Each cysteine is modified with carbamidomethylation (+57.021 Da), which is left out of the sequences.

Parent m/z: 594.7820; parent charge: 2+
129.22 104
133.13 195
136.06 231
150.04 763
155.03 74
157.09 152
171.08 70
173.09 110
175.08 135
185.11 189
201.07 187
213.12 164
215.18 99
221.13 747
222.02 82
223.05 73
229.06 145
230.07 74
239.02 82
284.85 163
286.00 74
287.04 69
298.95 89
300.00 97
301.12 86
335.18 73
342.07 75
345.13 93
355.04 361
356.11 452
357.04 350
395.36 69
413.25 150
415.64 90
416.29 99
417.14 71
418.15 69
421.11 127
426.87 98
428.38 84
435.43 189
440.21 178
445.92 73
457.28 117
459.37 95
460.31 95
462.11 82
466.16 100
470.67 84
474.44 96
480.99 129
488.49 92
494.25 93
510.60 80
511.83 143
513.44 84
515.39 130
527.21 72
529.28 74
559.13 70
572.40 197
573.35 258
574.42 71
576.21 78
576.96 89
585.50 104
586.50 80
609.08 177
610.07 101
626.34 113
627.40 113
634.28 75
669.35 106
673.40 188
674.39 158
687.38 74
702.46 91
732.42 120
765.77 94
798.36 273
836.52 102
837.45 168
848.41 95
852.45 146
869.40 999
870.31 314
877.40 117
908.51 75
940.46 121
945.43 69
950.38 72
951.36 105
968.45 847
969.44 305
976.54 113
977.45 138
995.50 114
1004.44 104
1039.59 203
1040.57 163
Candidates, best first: {"KDVNPDEAVAM": "99%"}
Mods: none
Formula: C49H81N13O19S
Calculated mass: 1187.5492 Da
Cleavages seen: 7 of 10
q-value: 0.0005
Cleavage: one end was not made by the enzyme
Order taken from the database: K1-D2, V3-N4, P5-D6
Marked peaks:
* 150.04 = y1
* 221.13 = y2
* 732.42 = y7
* 945.43 = y9
* 457.28 = b4
* 669.35 = b6
* 335.18 = b6^2+
* 798.36 = b7
* 869.40 = b8
* 968.45 = b9
* 1039.59 = b10
* 440.21 = b4-NH3
* 950.38 = b9-H2O
* 870.31 = b8 M+1
* 969.44 = b9 M+1
* 1040.57 = b10 M+1

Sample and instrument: Protease for the digest: trypsin. Recorded with HCD fragmentation (instrument: Orbitrap Fusion). Expect fragment mass errors of up to 0.5 m/z.